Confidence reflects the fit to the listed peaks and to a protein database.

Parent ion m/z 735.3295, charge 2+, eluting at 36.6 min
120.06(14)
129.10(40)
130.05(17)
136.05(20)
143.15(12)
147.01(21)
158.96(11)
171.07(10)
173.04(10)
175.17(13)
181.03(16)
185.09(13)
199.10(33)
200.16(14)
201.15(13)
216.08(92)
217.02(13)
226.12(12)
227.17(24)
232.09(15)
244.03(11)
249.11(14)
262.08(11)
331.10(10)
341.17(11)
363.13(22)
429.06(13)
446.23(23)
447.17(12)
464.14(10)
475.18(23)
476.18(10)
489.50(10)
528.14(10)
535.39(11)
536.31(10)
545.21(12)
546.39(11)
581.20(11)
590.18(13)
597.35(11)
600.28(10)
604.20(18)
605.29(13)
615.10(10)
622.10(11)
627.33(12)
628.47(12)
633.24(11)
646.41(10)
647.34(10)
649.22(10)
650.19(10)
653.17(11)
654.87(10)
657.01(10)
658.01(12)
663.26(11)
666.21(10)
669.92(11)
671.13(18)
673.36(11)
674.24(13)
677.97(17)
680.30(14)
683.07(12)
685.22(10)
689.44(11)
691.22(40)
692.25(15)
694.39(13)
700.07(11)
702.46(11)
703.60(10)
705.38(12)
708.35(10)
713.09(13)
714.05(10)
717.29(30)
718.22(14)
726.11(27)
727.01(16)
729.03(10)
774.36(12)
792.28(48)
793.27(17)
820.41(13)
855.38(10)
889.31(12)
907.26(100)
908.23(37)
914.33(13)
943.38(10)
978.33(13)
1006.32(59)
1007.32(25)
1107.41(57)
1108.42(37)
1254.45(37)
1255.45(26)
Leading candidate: SQFTVDTSEGGEGR (near certain)
Error: +1.0 ppm | Share of listed intensity explained: 45% | Protein's organism: Exaiptasia diaphana | Observed mass: 1468.644 Da
Marked peaks: 175.17 y1, 232.09 y2, 475.18 y5, 604.20 y6, 691.22 y7, 792.28 y8, 907.26 y9, 1006.32 y10, 1107.41 y11, 1254.45 y12, 216.08 b2, 363.13 b3, 464.14 b4, 674.24 y7-NH3, 889.31 y9-H2O, 446.23 b4-H2O, 545.21 b5-H2O, 978.33 b9-NH3, 650.19 a6, 120.06 imm F, 476.18 y5 13C, 692.25 y7 13C, 793.27 y8 13C, 908.23 y9 13C, 1007.32 y10 13C, 1108.42 y11 13C, 1255.45 y12 13C

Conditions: The sample was prepared from Exaiptasia diaphana. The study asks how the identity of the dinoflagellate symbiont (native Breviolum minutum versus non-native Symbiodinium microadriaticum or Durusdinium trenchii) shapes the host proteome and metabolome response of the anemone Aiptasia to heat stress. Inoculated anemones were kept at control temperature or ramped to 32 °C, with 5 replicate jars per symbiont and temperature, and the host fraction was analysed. Sample details: material: host tissue fraction (symbionts removed). Digestion enzyme: trypsin. Spectra were recorded on Orbitrap Fusion Lumos using HCD fragmentation. Fragments were measured at unit resolution, so match them within 0.5 m/z.